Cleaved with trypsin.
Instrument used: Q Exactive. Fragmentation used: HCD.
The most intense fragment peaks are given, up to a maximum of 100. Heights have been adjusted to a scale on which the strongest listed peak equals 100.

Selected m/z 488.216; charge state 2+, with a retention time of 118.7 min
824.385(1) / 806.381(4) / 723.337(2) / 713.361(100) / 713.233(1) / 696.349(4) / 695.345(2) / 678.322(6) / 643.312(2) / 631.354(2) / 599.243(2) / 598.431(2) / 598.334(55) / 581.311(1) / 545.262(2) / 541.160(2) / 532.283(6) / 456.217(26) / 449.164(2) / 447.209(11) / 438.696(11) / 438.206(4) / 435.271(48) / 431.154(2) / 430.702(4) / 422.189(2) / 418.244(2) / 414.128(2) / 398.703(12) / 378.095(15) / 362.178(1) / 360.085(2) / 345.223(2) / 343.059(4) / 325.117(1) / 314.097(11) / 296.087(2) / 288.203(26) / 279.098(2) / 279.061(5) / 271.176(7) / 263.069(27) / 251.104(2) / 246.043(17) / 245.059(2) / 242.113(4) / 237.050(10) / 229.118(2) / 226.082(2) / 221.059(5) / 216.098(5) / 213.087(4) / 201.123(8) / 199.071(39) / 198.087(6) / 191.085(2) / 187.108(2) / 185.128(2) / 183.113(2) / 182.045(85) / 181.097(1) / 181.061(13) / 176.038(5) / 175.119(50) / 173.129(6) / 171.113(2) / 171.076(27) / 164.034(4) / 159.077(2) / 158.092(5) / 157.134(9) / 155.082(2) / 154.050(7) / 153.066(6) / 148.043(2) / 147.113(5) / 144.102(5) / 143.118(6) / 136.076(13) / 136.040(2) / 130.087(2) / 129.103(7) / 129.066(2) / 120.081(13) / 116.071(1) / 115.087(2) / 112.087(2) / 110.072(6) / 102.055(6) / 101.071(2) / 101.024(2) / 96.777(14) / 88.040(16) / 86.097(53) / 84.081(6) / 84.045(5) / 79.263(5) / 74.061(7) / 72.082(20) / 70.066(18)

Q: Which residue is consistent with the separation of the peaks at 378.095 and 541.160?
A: Taking the difference yields 163.065, in agreement with tyrosine (Y), residue mass 163.063.

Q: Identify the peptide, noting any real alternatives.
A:
1) DM(ox)DYFLR (prob. 0.99)

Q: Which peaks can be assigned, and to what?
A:
86.097 → imm L/I
88.040 → a1
112.087 → imm R-NH3
120.081 → imm F
136.076 → imm Y
158.092 → y1-NH3
175.119 → y1
199.071 → b2-CH4SO
245.059 → b2-H2O
251.104 → int. DY-CO
263.069 → b2
271.176 → y2-NH3
279.098 → int. DY
288.203 → y2
314.097 → b3-CH4SO
360.085 → b3-H2O
378.095 → b3
398.703 → y6-CH4SO 2+
418.244 → y3-NH3
422.189 → y6-NH3 2+
430.702 → y6 2+
435.271 → y3
456.217 → p-CH4SO 2+
541.160 → b4
581.311 → y4-NH3
598.334 → y4
695.345 → y5-H2O
713.361 → y5

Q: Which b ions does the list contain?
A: b2, b3 and b4.

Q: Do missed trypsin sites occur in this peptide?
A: Missed cleavages: none.

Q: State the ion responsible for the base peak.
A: The peak at m/z 713.361 comes from y5, that is, the last 5 residues (DYFLR), charge 1+.